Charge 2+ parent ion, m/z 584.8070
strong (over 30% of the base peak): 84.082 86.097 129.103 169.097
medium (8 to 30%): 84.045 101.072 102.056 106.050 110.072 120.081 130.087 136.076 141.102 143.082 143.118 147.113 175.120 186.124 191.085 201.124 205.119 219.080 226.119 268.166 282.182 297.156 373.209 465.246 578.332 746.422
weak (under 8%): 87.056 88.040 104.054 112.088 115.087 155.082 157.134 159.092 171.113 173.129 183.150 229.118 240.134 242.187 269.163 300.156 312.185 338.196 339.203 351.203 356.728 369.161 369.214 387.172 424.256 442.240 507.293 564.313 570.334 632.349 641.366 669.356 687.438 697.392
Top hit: SMPALPGAAPAVS (medium)
Neutral mass: 1167.599 Da
Fragment ions: 86.097 -> immonium L/I, 88.040 -> y1-H2O, 104.054 -> immonium M, 106.050 -> y1, 191.085 -> a2, 205.119 -> y2, 219.080 -> b2, 226.119 -> internal PGA, 240.134 -> internal AAP, 268.166 -> internal LPG, 282.182 -> internal PAL, 297.156 -> internal PGAA, 339.203 -> internal ALPG, 369.161 -> b4-H2O, 373.209 -> y4, 387.172 -> b4, 465.246 -> internal PGAAPA, 507.293 -> internal PALPGA, 669.356 -> y8

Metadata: Sample origin: Nitrospira moscoviensis. Sample conditions: strain: M-1; genome: NZ_CP011801.1; material: cells; medium: NOB mineral salts medium with nitrite; setting: membrane bioreactor, steady state; extract: membrane protein fraction (DDM solubilised). Protease used: trypsin. Measurements were performed with Q Exactive as the instrument.